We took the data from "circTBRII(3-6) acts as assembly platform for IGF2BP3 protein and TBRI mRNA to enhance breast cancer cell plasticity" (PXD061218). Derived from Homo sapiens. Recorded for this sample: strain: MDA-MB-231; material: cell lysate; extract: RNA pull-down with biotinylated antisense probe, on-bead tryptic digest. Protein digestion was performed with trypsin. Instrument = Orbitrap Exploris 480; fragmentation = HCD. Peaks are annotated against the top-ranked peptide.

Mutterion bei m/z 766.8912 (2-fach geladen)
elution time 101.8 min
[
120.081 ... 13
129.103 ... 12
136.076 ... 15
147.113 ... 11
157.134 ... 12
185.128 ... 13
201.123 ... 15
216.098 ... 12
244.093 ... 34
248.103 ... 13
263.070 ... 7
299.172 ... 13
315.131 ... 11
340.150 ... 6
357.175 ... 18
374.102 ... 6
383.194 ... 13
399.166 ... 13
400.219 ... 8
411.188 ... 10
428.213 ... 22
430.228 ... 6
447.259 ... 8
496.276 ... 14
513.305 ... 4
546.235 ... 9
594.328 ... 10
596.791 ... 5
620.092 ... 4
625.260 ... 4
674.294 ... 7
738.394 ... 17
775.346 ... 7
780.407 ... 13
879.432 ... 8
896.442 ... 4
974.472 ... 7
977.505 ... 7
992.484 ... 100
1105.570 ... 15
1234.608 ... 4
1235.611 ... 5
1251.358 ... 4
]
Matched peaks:
m/z 147.113: y1
m/z 447.259: y4
m/z 594.328: y5
m/z 780.407: y6
m/z 992.484: y8
m/z 1105.570: y9
m/z 1234.608: y10
m/z 185.128: b2
m/z 299.172: b3
m/z 428.213: b4
m/z 129.103: y1-H2O
m/z 201.123: y2-NH3
m/z 430.228: y4-NH3
m/z 974.472: y8-H2O
m/z 411.188: b4-NH3
m/z 157.134: a2
m/z 400.219: a4
m/z 216.098: internal-NE-CO
m/z 244.093: internal-NE
m/z 315.131: internal-ANE
m/z 357.175: internal-NEL
m/z 399.166: internal-PDW
m/z 546.235: internal-PDWF
m/z 674.294: internal-PDWFQ
m/z 775.346: internal-PDWFQT
m/z 120.081: Imm-F
m/z 1235.611: y10 M+1
Putative IDs:
- LANELPDWFQTAK - firm
Modifications: none
Mass error: +0.5 ppm
Backbone bonds with an ion: 8 of 12
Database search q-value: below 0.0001
Source protein: Tight junction protein 2 (TJP2, Q9UDY2)
Position in protein: 747-759
Residues the ladder does not order: L1-A2, P6-D7, Q10-A12